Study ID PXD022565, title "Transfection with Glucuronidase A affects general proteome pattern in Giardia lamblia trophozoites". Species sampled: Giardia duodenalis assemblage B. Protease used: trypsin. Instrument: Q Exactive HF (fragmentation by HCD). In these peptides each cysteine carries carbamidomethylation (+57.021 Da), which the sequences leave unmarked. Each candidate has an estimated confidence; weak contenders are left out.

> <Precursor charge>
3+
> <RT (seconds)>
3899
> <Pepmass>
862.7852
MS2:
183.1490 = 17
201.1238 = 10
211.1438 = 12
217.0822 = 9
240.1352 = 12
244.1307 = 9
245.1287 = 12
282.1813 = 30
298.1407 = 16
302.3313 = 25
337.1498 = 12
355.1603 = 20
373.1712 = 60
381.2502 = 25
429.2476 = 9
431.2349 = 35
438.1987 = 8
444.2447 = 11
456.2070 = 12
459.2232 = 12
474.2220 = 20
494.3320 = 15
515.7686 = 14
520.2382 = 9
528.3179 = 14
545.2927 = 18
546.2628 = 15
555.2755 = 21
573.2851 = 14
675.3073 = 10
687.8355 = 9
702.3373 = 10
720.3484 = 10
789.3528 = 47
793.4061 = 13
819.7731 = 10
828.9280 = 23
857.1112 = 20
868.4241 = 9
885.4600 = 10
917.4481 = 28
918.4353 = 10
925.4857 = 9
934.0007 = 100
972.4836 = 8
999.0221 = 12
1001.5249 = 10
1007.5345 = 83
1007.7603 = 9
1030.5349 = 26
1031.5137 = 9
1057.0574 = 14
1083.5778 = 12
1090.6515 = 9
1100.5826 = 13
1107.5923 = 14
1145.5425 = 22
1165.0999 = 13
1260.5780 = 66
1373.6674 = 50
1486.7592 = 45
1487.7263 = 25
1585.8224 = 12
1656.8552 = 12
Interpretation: (+42.01)-SKDTVFPIAVLIDDLKNEDANAR, confident, 98%
Theoretical neutral mass: 2585.3337 Da
Mass error: +0.0 ppm
Matched intensity: 87%
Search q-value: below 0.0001
From protein: Heat repeat family protein / Ser/Thr phosphatase 2A/ 65kDa reg sub A (QR46_4355, A0A132NNK2)
Neutral mass: 2585.334 Da
Peak annotations:
183.1490	int. PI-CO
201.1238	int. TV
211.1438	int. PI
217.0822	int. DT
240.1352	b(2)-H2O
244.1307	int. KD
245.1287	int. FP
282.1813	int. PIA
355.1603	b(3)-H2O
373.1712	b(3)
381.2502	int. PIAV
429.2476	int. FPIA
431.2349	y(4)
444.2447	int. KDTV
456.2070	b(4)-H2O
459.2232	y(8)++
474.2220	b(4)
494.3320	int. PIAVL
515.7686	y(9)++
545.2927	a(5)
546.2628	y(5)
555.2755	b(5)-H2O
573.2851	b(5)
675.3073	y(6)
702.3373	b(6)-H2O
720.3484	b(6)
789.3528	y(7)
793.4061	y(14)++
819.7731	y(22)+++
828.9280	y(15)++
857.1112	precursor-NH3+++
885.4600	y(16)++
917.4481	y(8)
925.4857	y(17)-NH3++
934.0007	y(17)++
999.0221	y(18)-NH3++
1001.5249	b(9)
1007.5345	y(18)++
1030.5349	y(9)
1057.0574	y(19)++
1083.5778	b(10)-NH3
1100.5826	b(10)
1107.5923	y(20)++
1145.5425	y(10)
1165.0999	y(21)++
1260.5780	y(11)
1373.6674	y(12)
1486.7592	y(13)
1585.8224	y(14)
1656.8552	y(15)